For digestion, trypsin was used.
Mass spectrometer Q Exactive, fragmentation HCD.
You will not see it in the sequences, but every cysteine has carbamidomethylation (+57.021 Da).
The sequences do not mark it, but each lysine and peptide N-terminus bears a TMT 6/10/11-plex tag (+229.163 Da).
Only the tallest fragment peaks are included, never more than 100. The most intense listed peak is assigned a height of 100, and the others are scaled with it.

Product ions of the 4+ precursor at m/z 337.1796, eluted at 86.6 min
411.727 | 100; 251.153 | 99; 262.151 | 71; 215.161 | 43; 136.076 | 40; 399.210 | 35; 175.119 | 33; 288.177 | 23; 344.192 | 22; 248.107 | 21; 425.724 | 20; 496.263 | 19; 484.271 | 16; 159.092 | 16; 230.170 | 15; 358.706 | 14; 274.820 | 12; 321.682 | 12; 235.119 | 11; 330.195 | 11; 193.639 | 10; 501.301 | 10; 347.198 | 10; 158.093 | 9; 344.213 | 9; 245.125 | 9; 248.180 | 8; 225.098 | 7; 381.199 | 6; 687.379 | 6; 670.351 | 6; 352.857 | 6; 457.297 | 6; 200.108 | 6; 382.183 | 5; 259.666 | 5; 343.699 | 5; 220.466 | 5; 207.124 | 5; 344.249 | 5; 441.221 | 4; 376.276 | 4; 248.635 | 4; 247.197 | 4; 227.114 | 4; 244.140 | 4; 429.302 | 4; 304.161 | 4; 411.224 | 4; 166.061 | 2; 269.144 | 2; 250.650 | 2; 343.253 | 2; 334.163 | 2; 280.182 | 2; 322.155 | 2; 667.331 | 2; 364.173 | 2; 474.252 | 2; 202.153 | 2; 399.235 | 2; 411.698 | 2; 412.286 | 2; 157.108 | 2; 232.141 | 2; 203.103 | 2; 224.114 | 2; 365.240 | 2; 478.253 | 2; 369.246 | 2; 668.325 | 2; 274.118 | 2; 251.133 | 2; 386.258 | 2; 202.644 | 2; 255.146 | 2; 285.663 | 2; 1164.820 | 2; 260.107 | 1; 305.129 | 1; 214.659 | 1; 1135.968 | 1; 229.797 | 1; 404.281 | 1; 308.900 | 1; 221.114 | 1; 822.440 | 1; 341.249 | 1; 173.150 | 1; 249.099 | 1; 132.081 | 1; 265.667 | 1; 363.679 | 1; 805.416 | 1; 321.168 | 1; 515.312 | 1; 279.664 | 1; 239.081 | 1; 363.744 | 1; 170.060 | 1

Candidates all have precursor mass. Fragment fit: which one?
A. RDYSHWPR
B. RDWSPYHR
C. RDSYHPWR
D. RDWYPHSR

Option D.

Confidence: firm
Explained peaks:
ion	m/z
b(2) 2+	251.153
y(2)	262.151
immonium Y	136.076
y(3)	399.210
y(1)	175.119
b(3) 2+	344.192
b(4) 2+	425.724
y(4)	496.263
b(2)-NH3	484.271
immonium W	159.092
intact tag	230.170
int PH	235.119
b(1) 2+	193.639
b(2)	501.301
y(1)-NH3	158.093
y(2)-NH3	245.125
int HS	225.098
y(3)-H2O	381.199
b(3)	687.379
b(3)-NH3	670.351
y(3) 2+	200.108
y(3)-NH3	382.183
int PH-CO	207.124
y(4) 2+	248.635
y(2)-H2O	244.140
b(5) 2+	474.252
y(1)-H2O	157.108
y(4)-H2O	478.253